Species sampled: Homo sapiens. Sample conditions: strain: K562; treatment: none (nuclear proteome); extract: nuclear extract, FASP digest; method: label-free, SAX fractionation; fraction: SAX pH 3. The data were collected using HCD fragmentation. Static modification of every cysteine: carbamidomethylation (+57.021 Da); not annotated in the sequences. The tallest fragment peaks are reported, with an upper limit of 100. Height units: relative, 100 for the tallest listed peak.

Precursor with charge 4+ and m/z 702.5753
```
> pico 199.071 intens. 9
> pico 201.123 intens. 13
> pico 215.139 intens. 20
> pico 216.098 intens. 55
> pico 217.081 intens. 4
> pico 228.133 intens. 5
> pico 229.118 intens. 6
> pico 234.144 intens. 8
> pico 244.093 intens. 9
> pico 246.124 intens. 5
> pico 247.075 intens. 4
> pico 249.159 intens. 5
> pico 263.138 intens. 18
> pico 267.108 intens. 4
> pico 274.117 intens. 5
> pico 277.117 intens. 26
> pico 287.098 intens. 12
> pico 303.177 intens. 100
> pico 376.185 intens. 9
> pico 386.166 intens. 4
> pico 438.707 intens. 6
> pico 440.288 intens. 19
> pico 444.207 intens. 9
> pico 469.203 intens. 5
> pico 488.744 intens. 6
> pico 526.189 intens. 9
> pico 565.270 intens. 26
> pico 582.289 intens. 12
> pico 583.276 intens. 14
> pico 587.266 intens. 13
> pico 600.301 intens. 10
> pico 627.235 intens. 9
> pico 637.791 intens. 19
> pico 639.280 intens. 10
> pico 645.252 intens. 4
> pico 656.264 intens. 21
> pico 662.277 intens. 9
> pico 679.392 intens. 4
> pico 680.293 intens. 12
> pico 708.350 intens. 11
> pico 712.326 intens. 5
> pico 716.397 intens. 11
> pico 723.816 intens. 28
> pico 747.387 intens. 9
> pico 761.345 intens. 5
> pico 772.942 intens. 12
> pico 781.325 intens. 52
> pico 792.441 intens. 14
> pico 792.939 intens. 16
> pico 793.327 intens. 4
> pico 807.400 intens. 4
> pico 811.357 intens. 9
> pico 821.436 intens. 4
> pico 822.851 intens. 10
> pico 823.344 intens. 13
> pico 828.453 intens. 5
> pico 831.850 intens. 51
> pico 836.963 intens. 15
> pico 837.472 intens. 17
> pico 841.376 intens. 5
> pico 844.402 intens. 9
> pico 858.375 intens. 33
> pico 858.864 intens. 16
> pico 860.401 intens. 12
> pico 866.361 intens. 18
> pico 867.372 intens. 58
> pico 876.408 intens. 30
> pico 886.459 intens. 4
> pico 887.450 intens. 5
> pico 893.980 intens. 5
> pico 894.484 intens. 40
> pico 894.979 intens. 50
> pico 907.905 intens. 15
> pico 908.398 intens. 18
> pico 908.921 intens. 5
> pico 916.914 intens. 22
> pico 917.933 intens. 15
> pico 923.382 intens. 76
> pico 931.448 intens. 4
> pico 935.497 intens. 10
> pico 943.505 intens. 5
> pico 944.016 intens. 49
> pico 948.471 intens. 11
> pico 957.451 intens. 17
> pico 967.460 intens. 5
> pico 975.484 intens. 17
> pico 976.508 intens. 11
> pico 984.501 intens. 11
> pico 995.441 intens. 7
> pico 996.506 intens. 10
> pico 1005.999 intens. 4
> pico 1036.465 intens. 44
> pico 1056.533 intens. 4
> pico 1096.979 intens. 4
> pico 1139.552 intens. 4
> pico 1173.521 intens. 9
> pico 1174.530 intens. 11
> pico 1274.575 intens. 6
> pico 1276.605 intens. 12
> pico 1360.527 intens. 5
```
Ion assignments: y(2) 303.18, y(8) 923.38, y(16) 2+ 867.37, internal-DQ-CO 216.10, y(14) 2+ 781.33, y(15) 2+ 831.85, y(9) 1036.47, y(16)-H2O 2+ 858.38, b(8) 876.41, y(13) 2+ 723.82, y(4) 565.27, internal-FE 277.12, y(17) 2+ 916.91, b(2) 215.14, y(11) 2+ 637.79, y(17)-NH3 2+ 908.40, y(7) 866.36, b(9) 975.48, y(16)-NH3 2+ 858.86, y(17)-H2O 2+ 907.91, b(6)-NH3 583.28, internal-ID-CO 201.12, y(10) 2+ 587.27, y(15)-NH3 2+ 823.34, internal-DNG 287.10, y(5) 680.29, b(6)-H2O 582.29, y(10) iso1 1174.53, b(6) 600.30, y(15)-H2O 2+ 822.85, y(10) 1173.52, internal-VFE 376.19, y(5)-H2O 662.28, b(4) 444.21, internal-TN[Deamidated]-H2O 199.07, internal-DQ 244.09, internal-ID 229.12, y(11) 1274.58, internal-LGG 228.13, b(10)-H2O 1056.53, internal-DNGV 386.17, internal-TN[Deamidated] 217.08
Peptide call: TIDNGVFEVVATN[Deamidated]GDTHLGGEDFDQR
Assignment confidence: firm, 99%
Other candidates: none in contention
PTMs: deamidation on N13
From protein: Endoplasmic reticulum chaperone BiP (HSPA5, P11021)
Residues: 236-261
Precursor neutral mass: 2806.272 Da